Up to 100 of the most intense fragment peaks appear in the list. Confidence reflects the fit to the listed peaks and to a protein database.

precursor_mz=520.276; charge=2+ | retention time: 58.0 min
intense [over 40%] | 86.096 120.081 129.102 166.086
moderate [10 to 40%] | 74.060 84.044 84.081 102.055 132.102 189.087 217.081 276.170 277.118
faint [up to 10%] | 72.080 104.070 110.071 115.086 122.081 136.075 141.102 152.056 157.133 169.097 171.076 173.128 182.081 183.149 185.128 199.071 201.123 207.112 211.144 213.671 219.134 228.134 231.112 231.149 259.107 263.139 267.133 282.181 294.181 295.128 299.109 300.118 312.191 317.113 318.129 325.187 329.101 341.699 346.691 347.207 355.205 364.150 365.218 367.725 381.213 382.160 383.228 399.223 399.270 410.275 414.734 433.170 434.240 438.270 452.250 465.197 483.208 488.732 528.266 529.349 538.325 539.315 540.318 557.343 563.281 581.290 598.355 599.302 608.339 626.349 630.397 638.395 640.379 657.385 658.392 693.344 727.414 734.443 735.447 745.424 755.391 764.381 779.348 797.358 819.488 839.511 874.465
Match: FKAPITSEF
Estimated probability: 99%
Modified residues: none
Formula: C50H74N10O14
Theoretical neutral mass: 1038.5386 Da
Share of listed intensity explained: 70%
From protein: AMMECR1-like protein (AMMECR1L, Q6DCA0)
Organism: Homo sapiens
Neutral mass: 1038.537 Da
Peak assignments:
mz,ion
74.06,immonium T
84.04,immonium E-H2O
84.08,immonium K-NH3
86.10,immonium L/I
102.06,immonium E
120.08,immonium F
141.10,internal AP-CO
166.09,y1
169.10,internal AP
171.08,internal TS-H2O
183.15,internal PI-CO
189.09,internal TS
199.07,internal SE-H2O
211.14,internal PI
217.08,internal SE
276.17,b2
277.12,y2-H2O
282.18,internal API
294.18,internal PIT-H2O
295.13,y2
300.12,internal TSE-H2O
312.19,internal PIT
318.13,internal TSE
347.21,b3
364.15,y3-H2O
382.16,y3
383.23,internal APIT
399.22,internal PITS
410.28,internal KAPI
465.20,y4-H2O
483.21,y4
528.27,internal PITSE
529.35,a5
540.32,b5-NH3
557.34,b5
630.40,a6
640.38,b6-H2O
658.39,b6
693.34,y6
727.41,b7-H2O
745.42,b7
764.38,y7
874.47,b8

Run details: The study covers Homo sapiens and Human immunodeficiency virus 1. Recorded for this sample: strain: CD4.221-C*12:02; material: B lymphoblastoid cells; treatment: HIV-1 NL4-3 infection; genotype: virus wild type; time: 3 days post infection; extract: HLA class I peptides (W6/32 immunoprecipitation); fraction: odd fraction pool. The spectra come from peptides that were not subjected to protease digestion. Acquired on Q Exactive HF.